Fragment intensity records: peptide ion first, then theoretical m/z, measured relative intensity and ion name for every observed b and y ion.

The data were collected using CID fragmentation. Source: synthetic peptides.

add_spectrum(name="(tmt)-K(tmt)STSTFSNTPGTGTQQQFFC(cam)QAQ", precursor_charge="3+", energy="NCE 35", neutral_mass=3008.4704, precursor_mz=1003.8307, ms2={706.893: (100, "b9^2"), 1252.645: (30, "b19^2"), 1179.110: (28, "b18^2"), 656.369: (27, "b8^2"), 834.454: (22, "b12^2"), 1105.576: (20, "b17^2"), 1597.706: (20, "y14"), 1432.208: (18, "b22^2"), 977.518: (17, "b15^2"), 1041.547: (14, "b16^2"), 913.488: (13, "b14^2"), 1396.689: (13, "b21^2"), 599.348: (9, "b7^2"), 555.832: (8, "b6^2"), 1332.660: (7, "b20^2"), 862.540: (6, "b4"), 1342.584: (6, "y11"), 783.930: (5, "b11^2"), 800.340: (5, "y6"), 928.398: (5, "y7"), 506.203: (4, "y4"), 653.271: (4, "y5"), 1056.457: (4, "y8"), 482.297: (3, "b5^2"), 1184.515: (3, "y9"), 431.774: (2, "b4^2"), 963.588: (2, "b5"), 1285.563: (2, "y10"), 1698.754: (2, "y15"), 1899.829: (2, "y17"), 346.172: (1, "y3"), 587.428: (1, "b1"), 1443.632: (1, "y12"), 1500.654: (1, "y13")})

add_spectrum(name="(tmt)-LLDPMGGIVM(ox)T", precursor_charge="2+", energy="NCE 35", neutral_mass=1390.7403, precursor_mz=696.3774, ms2={668.418: (100, "b4"), 1125.654: (77, "b9"), 1026.586: (60, "b8"), 571.365: (29, "b3"), 366.169: (23, "y3"), 799.459: (23, "b5"), 267.101: (20, "y2"), 593.296: (20, "y6"), 821.390: (14, "y8"), 343.254: (11, "b1"), 456.338: (11, "b2"), 536.275: (11, "y5"), 856.480: (9, "b6"), 913.501: (9, "b7"), 936.417: (9, "y9"), 1049.501: (9, "y10"), 479.253: (3, "y4")})

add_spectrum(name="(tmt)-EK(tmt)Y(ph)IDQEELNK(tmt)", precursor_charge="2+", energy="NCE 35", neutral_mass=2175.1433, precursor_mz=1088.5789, ms2={1187.611: (100, "b5"), 989.547: (77, "y6"), 603.403: (18, "y3"), 732.445: (18, "y4"), 909.476: (18, "y10^2"), 1444.713: (14, "b7"), 376.276: (10, "y1"), 490.319: (10, "y2"), 1573.755: (10, "b8"), 716.471: (9, "b2"), 959.500: (9, "b3"), 861.488: (8, "y5"), 900.945: (8, "b10^2"), 1104.573: (8, "y7"), 1686.839: (8, "b9"), 1800.882: (8, "b10"), 1072.584: (7, "b4"), 1217.657: (7, "y8"), 843.923: (6, "b9^2"), 1315.670: (6, "b6"), 1460.687: (4, "y9"), 1817.945: (4, "y10"), 730.847: (3, "y9^2"), 787.381: (3, "b8^2"), 359.213: (2, "b1")})

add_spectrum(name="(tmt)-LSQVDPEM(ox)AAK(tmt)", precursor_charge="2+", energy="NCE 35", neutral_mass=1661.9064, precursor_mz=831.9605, ms2={772.440: (100, "b5"), 891.481: (64, "y6"), 657.413: (11, "b4"), 376.276: (9, "y1"), 1006.508: (7, "y7"), 558.345: (6, "b3"), 343.254: (5, "b1"), 447.313: (5, "y2"), 998.536: (5, "b7"), 518.350: (4, "y3"), 1320.667: (4, "y10"), 430.286: (3, "b2"), 665.385: (3, "y4"), 1105.576: (3, "y8"), 1287.645: (3, "b10"), 1216.608: (2, "b9"), 1145.571: (1, "b8")})

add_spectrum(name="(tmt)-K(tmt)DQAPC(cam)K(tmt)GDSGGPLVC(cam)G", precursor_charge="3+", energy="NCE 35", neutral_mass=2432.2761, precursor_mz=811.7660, ms2={1099.614: (100, "b15^2"), 786.960: (80, "b8^2"), 1050.080: (73, "b14^2"), 844.474: (70, "b9^2"), 351.731: (39, "b2^2"), 945.011: (32, "b12^2"), 702.455: (16, "b2"), 766.874: (14, "y13^2"), 916.501: (14, "b11^2"), 451.279: (11, "b4^2"), 746.350: (11, "y8"), 758.450: (9, "b7^2"), 887.990: (9, "b10^2"), 901.551: (9, "b4"), 415.760: (7, "b3^2"), 545.275: (7, "y5"), 236.070: (5, "y2"), 335.138: (5, "y3"), 579.821: (5, "b6^2"), 1532.740: (5, "y13"), 1731.836: (5, "y15"), 587.428: (2, "b1"), 602.297: (2, "y6"), 659.318: (2, "y7"), 718.347: (2, "y12^2"), 802.392: (2, "y14^2"), 830.514: (2, "b3")})

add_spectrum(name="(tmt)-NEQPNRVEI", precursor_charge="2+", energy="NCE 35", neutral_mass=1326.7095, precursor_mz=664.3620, ms2={598.815: (100, "b8^2"), 601.314: (56, "b3"), 484.759: (49, "b6^2"), 473.256: (41, "b2"), 727.410: (27, "y6"), 855.468: (24, "y7"), 344.213: (12, "b1"), 534.293: (12, "b7^2"), 812.410: (7, "b5"), 984.511: (7, "y8"), 492.759: (5, "y8^2"), 516.314: (2, "y4")})

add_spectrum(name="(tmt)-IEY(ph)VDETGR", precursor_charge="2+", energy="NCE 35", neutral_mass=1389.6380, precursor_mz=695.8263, ms2={929.422: (100, "b5"), 462.231: (67, "y4"), 1058.464: (25, "b6"), 333.188: (20, "y3"), 472.297: (12, "b2"), 343.254: (9, "b1"), 919.356: (9, "y7"), 814.395: (6, "b4"), 1048.398: (6, "y8"), 1216.534: (5, "b8"), 715.327: (4, "b3"), 232.140: (3, "y2"), 577.258: (3, "y5"), 676.326: (2, "y6"), 1159.512: (2, "b7")})

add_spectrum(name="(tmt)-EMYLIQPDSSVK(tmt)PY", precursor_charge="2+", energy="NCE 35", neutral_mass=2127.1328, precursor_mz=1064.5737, ms2={925.510: (100, "b12^2"), 1121.604: (60, "y8"), 1007.543: (57, "b6"), 766.401: (43, "b4"), 879.485: (43, "b5"), 909.524: (27, "y6"), 653.317: (23, "b3"), 1249.663: (17, "y9"), 1219.623: (16, "b8"), 1362.747: (13, "y10"), 490.253: (9, "b2"), 1475.831: (8, "y11"), 625.335: (6, "y9^2"), 636.392: (6, "y3"), 359.213: (5, "b1"), 738.419: (4, "y11^2"), 1492.755: (4, "b11"), 822.492: (3, "y5"), 1024.551: (3, "y7"), 1638.894: (3, "y12"), 735.460: (2, "y4"), 974.037: (2, "b13^2"), 1306.655: (2, "b9"), 1393.687: (2, "b10"), 1769.935: (2, "y13"), 1104.596: (1, "b7")})

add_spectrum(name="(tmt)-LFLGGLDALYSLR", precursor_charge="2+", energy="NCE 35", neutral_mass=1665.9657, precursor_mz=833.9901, ms2={722.420: (100, "y6"), 945.561: (78, "b7"), 1064.573: (47, "y10"), 490.323: (43, "b2"), 1324.726: (36, "y12"), 603.407: (34, "b3"), 343.254: (31, "b1"), 1177.658: (28, "y11"), 1016.598: (16, "b8"), 717.450: (15, "b5"), 1129.682: (15, "b9"), 660.428: (13, "b4"), 1007.552: (12, "y9"), 1292.745: (8, "b10"), 538.298: (5, "y4"), 950.531: (4, "y8"), 375.235: (3, "y3"), 651.382: (3, "y5"), 1379.777: (3, "b11"), 837.446: (2, "y7"), 1492.861: (2, "b12"), 288.203: (1, "y2")})

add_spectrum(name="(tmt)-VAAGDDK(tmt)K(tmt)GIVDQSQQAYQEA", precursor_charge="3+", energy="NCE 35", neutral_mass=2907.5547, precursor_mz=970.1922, ms2={929.056: (100, "b12^2"), 897.465: (46, "y14^2"), 1076.094: (31, "y15^2"), 758.388: (30, "b6"), 822.008: (28, "b10^2"), 1133.608: (28, "y16^2"), 643.361: (25, "b5"), 871.543: (20, "b11^2"), 1164.660: (18, "b16^2"), 1100.631: (17, "b15^2"), 1200.178: (15, "b17^2"), 1281.710: (14, "b18^2"), 736.956: (13, "b8^2"), 1052.464: (12, "y9"), 837.374: (9, "y7"), 993.085: (9, "b13^2"), 1290.669: (8, "y20^2"), 765.466: (6, "b9^2"), 329.239: (5, "b1"), 924.406: (5, "y8"), 1036.601: (5, "b14^2"), 1255.150: (5, "y19^2"), 400.276: (4, "b2"), 1219.632: (4, "y18^2"), 471.313: (3, "b3"), 709.315: (3, "y6"), 1115.646: (3, "b7"), 528.334: (2, "b4"), 558.327: (2, "b7^2"), 581.257: (2, "y5"), 1167.491: (2, "y10"), 1266.560: (2, "y11"), 1345.740: (2, "b19^2"), 1191.121: (1, "y17^2"), 1436.665: (1, "y13")})